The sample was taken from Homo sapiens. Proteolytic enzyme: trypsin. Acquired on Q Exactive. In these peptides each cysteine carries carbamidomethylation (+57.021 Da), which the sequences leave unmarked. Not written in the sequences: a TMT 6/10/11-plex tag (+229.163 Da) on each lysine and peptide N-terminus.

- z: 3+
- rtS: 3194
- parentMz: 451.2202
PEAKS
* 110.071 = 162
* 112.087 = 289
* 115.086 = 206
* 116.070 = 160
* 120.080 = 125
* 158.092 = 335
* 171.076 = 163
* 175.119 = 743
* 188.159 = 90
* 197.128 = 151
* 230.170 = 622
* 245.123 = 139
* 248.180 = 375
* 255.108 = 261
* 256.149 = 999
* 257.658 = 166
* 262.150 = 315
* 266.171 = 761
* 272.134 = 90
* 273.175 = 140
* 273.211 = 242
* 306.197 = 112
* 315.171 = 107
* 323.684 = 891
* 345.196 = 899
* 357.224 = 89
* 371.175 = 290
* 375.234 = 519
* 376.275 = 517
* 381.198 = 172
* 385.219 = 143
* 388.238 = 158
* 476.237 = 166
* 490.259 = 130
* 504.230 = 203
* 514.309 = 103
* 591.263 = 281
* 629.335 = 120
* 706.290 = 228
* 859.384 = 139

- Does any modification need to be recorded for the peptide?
  Yes. Modification entry: deamidation on N1.

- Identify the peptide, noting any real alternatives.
  N[Deamidated]MDDDRLSR - 99%

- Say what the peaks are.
  345.196: b1, 323.684: y5^2+, 266.171: y4^2+, 175.119: y1, 230.170: intact tag, 375.234: y3, 158.092: y1-17, 262.150: y2, 112.087: R-17 immonium, 591.263: b3, 706.290: b4, 504.230: y8^2+, 381.198: y6^2+, 476.237: b2, 257.658: y4-17^2+, 385.219: internal DRL, 859.384: y7-17, 245.123: y2-17, 629.335: y5-17, 315.171: y5-17^2+, 514.309: y4-17, 272.134: internal DR, 357.224: y3-18